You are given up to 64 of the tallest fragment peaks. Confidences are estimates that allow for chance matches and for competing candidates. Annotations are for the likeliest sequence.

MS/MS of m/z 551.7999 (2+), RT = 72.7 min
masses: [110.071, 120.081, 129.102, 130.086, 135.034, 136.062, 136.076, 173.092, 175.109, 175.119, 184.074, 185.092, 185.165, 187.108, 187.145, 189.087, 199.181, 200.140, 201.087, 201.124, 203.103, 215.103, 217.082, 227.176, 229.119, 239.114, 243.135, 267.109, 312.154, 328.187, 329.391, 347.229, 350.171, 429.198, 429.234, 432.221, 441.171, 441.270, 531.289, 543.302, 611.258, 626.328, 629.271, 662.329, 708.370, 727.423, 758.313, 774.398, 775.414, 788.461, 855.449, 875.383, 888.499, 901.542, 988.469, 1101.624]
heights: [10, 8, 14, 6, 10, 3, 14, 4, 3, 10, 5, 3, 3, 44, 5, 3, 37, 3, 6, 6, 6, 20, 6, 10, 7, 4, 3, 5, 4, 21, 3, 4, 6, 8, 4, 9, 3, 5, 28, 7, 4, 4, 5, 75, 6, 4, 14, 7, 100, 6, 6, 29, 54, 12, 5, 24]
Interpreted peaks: y1 +R (175.12), y3 +QE (432.22), y4 +V (531.29), y5 +M (662.33), y6 +L (775.41), y7 +I (888.50), b2 +DV (215.10), b3 +I (328.19), b4 +L (441.27), a2 (187.11), int(IL-CO) (199.18), int(IL) (227.18)
Peptide call: DVILMVQER (confidence 99%)
Formula: C47H83N13O15S; Monoisotopic mass: 1101.5852 Da; Matched intensity: 57%; Backbone bonds with an ion: 6 of 8; From protein: Kelch-like protein 7 (KLHL7, Q8IXQ5); Species: Homo sapiens; Measured neutral mass: 1101.585 Da; Order not shown by the fragments: D1-V2, Q7-E8

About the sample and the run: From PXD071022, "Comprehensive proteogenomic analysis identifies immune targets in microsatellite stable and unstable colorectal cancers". Sample origin: Homo sapiens. HLA class I immunopeptidomics of primary colorectal tumours was combined with matched RNA-seq. The aim was to find tumour-associated and aberrantly expressed tumour-specific antigens, and to test whether microsatellite-stable tumours are antigen poor compared with microsatellite-unstable ones. Each tumour gave one immunoprecipitation, injected twice. No protease step here; the peptides were measured undigested. Measured on Orbitrap Ascend.